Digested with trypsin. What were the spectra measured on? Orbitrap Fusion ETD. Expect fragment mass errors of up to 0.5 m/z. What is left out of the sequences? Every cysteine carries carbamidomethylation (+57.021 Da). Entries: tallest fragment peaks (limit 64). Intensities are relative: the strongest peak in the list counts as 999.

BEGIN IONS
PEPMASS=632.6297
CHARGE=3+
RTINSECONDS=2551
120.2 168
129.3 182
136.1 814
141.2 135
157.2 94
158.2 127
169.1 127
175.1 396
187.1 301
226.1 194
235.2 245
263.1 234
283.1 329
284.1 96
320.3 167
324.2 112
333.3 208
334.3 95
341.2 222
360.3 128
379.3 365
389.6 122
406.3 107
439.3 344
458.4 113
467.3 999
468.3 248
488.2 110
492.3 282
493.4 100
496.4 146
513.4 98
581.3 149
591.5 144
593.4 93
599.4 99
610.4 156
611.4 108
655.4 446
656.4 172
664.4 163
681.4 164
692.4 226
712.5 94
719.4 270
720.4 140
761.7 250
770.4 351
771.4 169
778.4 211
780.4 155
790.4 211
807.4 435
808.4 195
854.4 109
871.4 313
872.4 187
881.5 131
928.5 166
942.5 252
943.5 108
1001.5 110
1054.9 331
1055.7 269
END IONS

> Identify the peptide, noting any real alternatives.
RYFPQDM(+15.99)ATDYIGFR (confidence 99%)

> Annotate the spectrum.
120.2  imm(F)
136.1  imm(Y)
175.1  y1+
283.1  b4++
320.3  b2+
379.3  y3+
439.3  a3+
467.3  b3+
468.3  b3+ M+1
492.3  y4+
493.4  y4+ M+1
513.4  b8++
655.4  y5+
656.4  y5+ M+1
664.4  a5+
692.4  b5+
770.4  y6+
771.4  y6+ M+1
790.4  b6-NH3+
807.4  b6+
808.4  b6+ M+1
854.4  y7-NH3+
871.4  y7+
872.4  y7+ M+1
942.5  y8+
943.5  y8+ M+1

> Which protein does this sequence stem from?
Protein GldJ (NU08_1154, A0A444W400, Flavobacterium anhuiense), residues 529 to 543 (not unique: other genes encoding it, 1).

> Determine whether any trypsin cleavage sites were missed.
Missed sites: 1, after R1.

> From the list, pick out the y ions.
y1, y3, y4, y5, y6, y7 and y8.